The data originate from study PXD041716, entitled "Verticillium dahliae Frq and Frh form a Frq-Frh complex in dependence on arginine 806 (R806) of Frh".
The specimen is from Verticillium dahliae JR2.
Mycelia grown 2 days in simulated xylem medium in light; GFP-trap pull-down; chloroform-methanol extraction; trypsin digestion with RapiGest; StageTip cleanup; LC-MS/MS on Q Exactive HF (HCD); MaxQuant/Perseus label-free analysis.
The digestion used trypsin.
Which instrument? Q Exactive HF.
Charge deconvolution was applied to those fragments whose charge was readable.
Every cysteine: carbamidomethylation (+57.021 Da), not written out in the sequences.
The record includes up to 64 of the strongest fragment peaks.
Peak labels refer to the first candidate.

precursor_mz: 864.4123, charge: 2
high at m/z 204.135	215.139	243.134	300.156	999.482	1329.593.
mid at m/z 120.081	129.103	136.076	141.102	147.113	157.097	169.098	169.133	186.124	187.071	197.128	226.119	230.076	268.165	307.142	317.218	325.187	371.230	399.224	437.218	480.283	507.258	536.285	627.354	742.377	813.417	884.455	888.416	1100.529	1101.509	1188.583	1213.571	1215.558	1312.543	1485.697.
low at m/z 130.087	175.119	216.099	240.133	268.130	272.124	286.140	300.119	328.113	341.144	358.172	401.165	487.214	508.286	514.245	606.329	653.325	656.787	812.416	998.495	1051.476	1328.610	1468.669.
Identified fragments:
  147.113 y1 +K
  204.135 y2 +G
  317.218 y3 +L
  480.283 y4 +Y
  627.354 y5 +F
  742.377 y6 +N(deam)
  813.417 y7 +A
  884.455 y8 +A
  999.482 y9 +D
  1100.529 y10 +T
  1329.593 y12 +DN
  1485.697 y14 +GV
  243.134 b2 +IE
  300.156 b3 +G
  399.224 b4 +V
  129.103 y1-H2O
  130.087 y1-NH3
  186.124 y2-H2O
  656.787 y12-NH3^2
  1468.669 y14-NH3
  215.139 a2
  371.230 a4
  157.097 GV internal
  187.071 EG internal
  216.099 NT internal
  230.076 DN internal
  268.130 EGV-H2O internal
  272.124 GVD internal
  286.140 EGV internal
  401.165 EGVD internal
  120.081 Imm-F
  136.076 Imm-Y
Best match: IEGVDNTDAAN(deam)FYLGK
Posterior probability: 99%
Could also be: n/a
Molecular formula: C76H114N18O28
Error: +2.9 ppm
Intensity explained: 73%
Precursor neutral mass: 1726.810 Da
Residues whose order the peaks leave open: I1-E2, D5-N6